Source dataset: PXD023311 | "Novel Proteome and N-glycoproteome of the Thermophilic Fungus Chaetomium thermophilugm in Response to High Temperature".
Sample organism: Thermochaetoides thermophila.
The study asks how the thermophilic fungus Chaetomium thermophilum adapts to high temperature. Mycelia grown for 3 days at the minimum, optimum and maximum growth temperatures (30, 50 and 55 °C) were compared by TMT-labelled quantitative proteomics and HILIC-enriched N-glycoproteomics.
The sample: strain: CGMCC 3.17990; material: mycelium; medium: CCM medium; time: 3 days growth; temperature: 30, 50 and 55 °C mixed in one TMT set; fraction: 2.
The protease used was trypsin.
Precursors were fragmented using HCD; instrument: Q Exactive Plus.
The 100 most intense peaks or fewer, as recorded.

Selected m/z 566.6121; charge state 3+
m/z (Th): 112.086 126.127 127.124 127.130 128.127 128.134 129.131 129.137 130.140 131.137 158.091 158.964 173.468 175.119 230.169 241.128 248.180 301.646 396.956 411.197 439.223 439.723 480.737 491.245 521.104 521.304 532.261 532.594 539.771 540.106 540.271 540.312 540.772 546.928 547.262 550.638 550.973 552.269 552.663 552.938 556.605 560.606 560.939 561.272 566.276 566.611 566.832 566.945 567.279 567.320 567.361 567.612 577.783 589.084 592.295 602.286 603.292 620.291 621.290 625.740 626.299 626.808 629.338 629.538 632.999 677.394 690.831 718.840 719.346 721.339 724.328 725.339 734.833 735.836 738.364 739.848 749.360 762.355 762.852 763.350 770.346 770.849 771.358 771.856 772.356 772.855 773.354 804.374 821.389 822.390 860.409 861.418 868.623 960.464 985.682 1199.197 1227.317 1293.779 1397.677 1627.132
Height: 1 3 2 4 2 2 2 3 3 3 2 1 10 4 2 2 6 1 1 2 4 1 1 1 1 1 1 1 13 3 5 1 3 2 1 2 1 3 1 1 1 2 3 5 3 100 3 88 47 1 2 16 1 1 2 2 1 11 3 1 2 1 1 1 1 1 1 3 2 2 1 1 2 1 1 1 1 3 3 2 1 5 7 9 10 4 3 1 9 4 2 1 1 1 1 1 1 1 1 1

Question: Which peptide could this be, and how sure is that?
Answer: {"[TMT6plex]-C[Carbamidomethyl]TETRPYNQGSR": "high"}

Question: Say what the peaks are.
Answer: 175.119 (y1), 561.272 (y5), 724.328 (y6), 821.389 (y7), 411.197 (y7++), 539.771 (y9++), 491.245 (b2), 620.291 (b3), 721.339 (b4), 439.223 (b5++), 626.299 (b8++), 718.840 (b10++), 762.355 (b11++), 158.091 (y1-NH3), 960.464 (y8-NH3), 480.737 (y8-NH3++), 602.286 (b3-H2O), 860.409 (b5-NH3), 592.295 (a3), 560.606 (prec-H2O+++), 560.939 (prec-NH3+++), 566.611 (prec+++), 112.086 (imm R-NH3), 230.169 (intact tag), 126.127 (tag reporter), 127.124 (tag reporter), 127.130 (tag reporter), 128.127 (tag reporter), 128.134 (tag reporter), 129.131 (tag reporter), 129.137 (tag reporter), 130.140 (tag reporter), 131.137 (tag reporter), 439.723 (b5++ 13C), 540.271 (y9++ 13C), 540.772 (y9++ 13C2), 566.945 (prec+++ 13C), 567.279 (prec+++ 13C2), 567.612 (prec+++ 13C3), 603.292 (b3-H2O 13C), 621.290 (b3 13C), 719.346 (b10++ 13C), 762.852 (b11++ 13C), 763.350 (b11++ 13C2), 822.390 (y7 13C), 861.418 (b5-NH3 13C)

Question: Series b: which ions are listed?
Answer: b2, b3, b4, b5, b8, b10 and b11.